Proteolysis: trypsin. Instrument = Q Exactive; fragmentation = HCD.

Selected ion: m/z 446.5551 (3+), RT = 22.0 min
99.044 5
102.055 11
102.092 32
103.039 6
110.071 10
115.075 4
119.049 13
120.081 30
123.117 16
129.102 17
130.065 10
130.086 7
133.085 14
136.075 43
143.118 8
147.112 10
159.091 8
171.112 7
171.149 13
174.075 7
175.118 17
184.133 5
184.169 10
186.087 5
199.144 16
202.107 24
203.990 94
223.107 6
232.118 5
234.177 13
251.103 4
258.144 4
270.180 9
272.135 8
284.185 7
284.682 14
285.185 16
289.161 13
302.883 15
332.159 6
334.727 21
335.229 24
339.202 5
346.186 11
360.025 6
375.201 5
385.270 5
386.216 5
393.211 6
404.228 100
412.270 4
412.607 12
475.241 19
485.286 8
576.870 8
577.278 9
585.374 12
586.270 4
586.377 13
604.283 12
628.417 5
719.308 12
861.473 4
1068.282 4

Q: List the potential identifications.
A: VVAVSYDEWNR [almost certain]

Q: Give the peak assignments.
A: {"E immonium": 102.055, "Y immonium": 136.075, "W immonium": 159.091, "a2": 171.149, "y1": 175.118, "b2": 199.144, "b3": 270.180, "y2-NH3": 272.135, "y2": 289.161, "y3": 475.241, "y4-H2O": 586.270, "y4": 604.283, "y5": 719.308}